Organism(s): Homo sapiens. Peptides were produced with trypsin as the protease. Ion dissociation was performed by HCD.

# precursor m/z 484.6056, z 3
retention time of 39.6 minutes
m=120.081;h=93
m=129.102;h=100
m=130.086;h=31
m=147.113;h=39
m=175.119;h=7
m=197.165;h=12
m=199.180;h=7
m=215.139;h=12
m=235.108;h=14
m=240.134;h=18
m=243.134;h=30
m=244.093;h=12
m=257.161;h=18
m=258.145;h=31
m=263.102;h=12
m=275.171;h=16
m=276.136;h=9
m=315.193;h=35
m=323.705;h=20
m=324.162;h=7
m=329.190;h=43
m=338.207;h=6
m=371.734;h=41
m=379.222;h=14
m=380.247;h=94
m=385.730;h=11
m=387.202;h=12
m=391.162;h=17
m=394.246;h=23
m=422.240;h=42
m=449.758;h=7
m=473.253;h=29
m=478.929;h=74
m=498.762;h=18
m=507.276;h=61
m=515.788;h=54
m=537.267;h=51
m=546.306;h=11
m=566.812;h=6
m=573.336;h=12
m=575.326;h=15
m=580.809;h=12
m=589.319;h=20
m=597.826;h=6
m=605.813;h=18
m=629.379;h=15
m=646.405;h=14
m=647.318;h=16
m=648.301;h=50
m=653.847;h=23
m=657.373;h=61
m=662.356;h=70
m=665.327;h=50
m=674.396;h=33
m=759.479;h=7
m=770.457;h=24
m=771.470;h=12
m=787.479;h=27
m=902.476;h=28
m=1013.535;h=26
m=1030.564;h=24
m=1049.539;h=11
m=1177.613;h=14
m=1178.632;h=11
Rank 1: KIREFIQDFQK (secure)
Monoisotopic mass: 1450.7932 Da | Error: +1.2 ppm | Bonds covered: 8 of 10 | Protein: GTPase-activating protein and VPS9 domain-containing protein 1 (GAPVD1, Q14C86) | Organism: Homo sapiens
Annotation:
120.081,immonium F
129.102,y1-H2O
130.086,y1-NH3
147.113,y1
235.108,internal DF-CO
244.093,internal QD
257.161,y2-H2O
258.145,y2-NH3
263.102,internal DF
275.171,y2
276.136,internal FQ
324.162,y5-H2O++
329.190,b5-NH3++
385.730,b6-NH3++
391.162,internal QDF
394.246,b6++
422.240,y3
449.758,b7-NH3++
478.929,precursor-NH3+++
507.276,b8-NH3++
515.788,b8++
537.267,y4
546.306,internal IREF
580.809,b9-NH3++
589.319,b9++
605.813,y9++
646.405,a5
647.318,y5-H2O
648.301,y5-NH3
653.847,y10-NH3++
657.373,b5-NH3
662.356,y10++
665.327,y5
674.396,b5
770.457,b6-NH3
787.479,b6
1013.535,b8-NH3
1030.564,b8